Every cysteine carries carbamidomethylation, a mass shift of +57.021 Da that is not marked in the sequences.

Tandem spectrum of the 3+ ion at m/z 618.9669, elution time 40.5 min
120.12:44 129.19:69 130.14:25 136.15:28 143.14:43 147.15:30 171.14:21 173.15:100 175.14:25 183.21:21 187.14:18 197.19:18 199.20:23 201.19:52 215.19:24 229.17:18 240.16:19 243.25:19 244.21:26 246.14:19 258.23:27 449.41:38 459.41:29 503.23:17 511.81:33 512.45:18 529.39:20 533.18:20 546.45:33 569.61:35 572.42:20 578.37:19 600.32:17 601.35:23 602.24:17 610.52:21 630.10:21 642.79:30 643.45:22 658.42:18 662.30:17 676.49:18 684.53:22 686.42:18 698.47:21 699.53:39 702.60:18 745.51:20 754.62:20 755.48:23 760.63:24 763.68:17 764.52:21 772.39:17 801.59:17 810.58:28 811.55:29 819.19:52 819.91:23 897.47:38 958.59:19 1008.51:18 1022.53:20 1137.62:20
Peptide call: SLQEIFDSYDKGHTSK (99%)
Mods: none
Calculated monoisotopic mass: 1853.8796 Da
Precursor error: -0.4 ppm
Share of listed intensity explained: 35%
Species: Exaiptasia diaphana
Fragment assignments:
120.12 imm. F
129.19 y1-18
136.15 imm. Y
147.15 y1
173.15 a2
183.21 b2-18
201.19 b2
511.81 y9^2+
529.39 y5
569.61 y10^2+
642.79 y11^2+
699.53 y12^2+
772.39 y7
811.55 b14^2+
1022.53 y9
1137.62 y10

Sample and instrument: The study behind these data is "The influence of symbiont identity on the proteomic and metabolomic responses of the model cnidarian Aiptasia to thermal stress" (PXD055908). The sample analysed here came from Exaiptasia diaphana. The sample: material: host tissue fraction (symbionts removed). The protease used was trypsin. The instrument was Orbitrap Fusion Lumos, and the fragmentation method was HCD. Low-resolution MS/MS; allow 0.5 m/z on fragment masses.